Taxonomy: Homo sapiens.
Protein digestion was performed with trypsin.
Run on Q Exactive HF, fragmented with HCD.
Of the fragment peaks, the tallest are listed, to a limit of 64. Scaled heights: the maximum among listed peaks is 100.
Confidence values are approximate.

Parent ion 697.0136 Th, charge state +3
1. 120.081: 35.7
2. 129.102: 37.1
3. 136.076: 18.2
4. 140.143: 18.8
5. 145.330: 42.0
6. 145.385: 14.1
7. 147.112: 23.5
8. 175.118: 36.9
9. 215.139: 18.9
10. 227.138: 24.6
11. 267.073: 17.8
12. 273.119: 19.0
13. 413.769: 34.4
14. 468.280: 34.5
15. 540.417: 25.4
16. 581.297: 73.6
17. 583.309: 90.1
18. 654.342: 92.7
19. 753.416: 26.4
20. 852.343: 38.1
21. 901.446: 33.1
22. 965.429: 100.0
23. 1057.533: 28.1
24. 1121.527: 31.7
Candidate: [+26.0157]-LSLQDAVSQGVIDQDM[+15.9949]ATR
Confidence: 0.90
Monoisotopic mass: 2088.0157 Da; Precursor error: +1.5 ppm; Matched intensity: 54%; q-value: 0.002; Protein: Desmoplakin (DSP, P15924); Precursor neutral mass: 2088.019 Da; Stretches of unproven order: L1-S2, L3-Q4, S8-Q9, G10-V11, D13-T18
Peaks accounted for: 175.118 y1, 852.343 y7, 965.429 y8, 1121.527 y10, 227.138 b2, 468.280 b4, 583.309 b5, 654.342 b6, 753.416 b7, 273.119 int. SQG